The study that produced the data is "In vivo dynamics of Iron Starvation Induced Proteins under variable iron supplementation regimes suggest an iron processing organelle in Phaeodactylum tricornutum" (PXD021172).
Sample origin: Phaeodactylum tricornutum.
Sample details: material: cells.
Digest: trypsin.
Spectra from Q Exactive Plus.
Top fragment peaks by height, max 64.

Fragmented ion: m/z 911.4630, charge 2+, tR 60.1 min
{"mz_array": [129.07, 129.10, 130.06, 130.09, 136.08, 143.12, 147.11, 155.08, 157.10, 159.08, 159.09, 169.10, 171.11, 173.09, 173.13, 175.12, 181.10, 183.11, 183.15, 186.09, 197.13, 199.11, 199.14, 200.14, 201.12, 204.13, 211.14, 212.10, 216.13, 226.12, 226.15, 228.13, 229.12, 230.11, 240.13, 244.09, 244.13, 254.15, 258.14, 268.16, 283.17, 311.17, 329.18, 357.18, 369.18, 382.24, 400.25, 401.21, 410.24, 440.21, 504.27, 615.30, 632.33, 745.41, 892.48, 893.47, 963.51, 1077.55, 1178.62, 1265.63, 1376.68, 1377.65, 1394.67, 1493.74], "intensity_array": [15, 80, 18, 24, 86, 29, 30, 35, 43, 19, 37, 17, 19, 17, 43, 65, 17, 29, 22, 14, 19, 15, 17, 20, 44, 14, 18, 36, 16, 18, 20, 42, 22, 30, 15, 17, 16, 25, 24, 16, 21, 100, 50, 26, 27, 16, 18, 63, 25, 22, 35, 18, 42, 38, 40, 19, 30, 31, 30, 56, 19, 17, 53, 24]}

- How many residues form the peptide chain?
  Peptide length = 17 residues.

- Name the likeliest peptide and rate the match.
  VGATVESTNAFIQDLEK (prob. 0.99)

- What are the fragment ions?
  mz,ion
311.17,b4-18
129.10,a2
1265.63,y11
1394.67,y12
329.18,b4
201.12,int. TV
173.13,int. TV-28
157.10,b2
228.13,b3
632.33,y5
892.48,y7
745.41,y6
212.10,int. GAT-18
155.08,int. AT-18
504.27,y4
1077.55,y9
230.11,int. GAT
147.11,y1
1178.62,y10
963.51,y8
183.11,int. TV-18
357.18,int. IQD
410.24,b5-18
1493.74,y13
130.09,y1-17
258.14,y2-18
229.12,int. VE
200.14,a3
1376.68,y12-18
615.30,y5-17
173.09,int. AT
244.09,int. QD
1377.65,y12-17
129.07,int. GA
186.09,int. NA

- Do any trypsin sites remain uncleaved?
  Missed sites: 0.

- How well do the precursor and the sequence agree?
  The error is -2.3 ppm, given a calculated m/z of 911.4651.

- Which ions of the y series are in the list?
  y1, y4, y5, y6, y7, y8, y9, y10, y11, y12 and y13.